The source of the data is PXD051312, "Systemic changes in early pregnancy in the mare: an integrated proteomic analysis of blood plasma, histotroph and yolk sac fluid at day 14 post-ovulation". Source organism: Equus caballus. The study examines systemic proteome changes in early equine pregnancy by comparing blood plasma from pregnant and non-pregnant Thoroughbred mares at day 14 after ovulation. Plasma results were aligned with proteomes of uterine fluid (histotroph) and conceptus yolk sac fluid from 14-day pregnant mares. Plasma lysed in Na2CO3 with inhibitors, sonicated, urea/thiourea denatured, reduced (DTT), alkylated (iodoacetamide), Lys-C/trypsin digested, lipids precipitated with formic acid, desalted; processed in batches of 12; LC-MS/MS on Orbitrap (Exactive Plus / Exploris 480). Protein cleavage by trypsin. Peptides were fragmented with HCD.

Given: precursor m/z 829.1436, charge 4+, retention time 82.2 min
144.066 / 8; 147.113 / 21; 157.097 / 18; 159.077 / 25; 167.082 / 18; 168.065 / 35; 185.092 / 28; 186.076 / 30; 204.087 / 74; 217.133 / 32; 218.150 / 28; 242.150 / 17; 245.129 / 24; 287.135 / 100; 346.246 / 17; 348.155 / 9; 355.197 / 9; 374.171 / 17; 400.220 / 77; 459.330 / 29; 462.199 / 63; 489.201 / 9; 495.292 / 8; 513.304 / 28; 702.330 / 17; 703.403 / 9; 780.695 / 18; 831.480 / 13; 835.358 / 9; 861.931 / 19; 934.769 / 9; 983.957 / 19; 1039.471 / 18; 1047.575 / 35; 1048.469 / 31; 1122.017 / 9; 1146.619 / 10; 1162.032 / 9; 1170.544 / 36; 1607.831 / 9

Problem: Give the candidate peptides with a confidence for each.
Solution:
- SAQLLPSYNPFEDEDDTGSTVSEKEDIKAK (confidence 99%)

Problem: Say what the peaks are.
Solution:
287.135 b3
400.220 b4
462.199 internal-PSYN
1170.544 y21^2
1047.575 y9
217.133 internal-PF-CO
1048.469 y19^2
459.330 y4
513.304 b5
218.150 y2
185.092 internal-PS
159.077 b2
245.129 internal-PF
147.113 y1
983.957 y18^2
861.931 y16^2
167.082 internal-PS-H2O
157.097 internal-PS-CO
1039.471 y19-H2O^2
780.695 y21^3
346.246 y3
374.171 internal-PFE
242.150 internal-QL
831.480 y7
1146.619 y10
1122.017 y20^2
1607.831 y15
1162.032 y21-NH3^2
703.403 y6
489.201 internal-PFED
348.155 internal-PSY
495.292 b5-H2O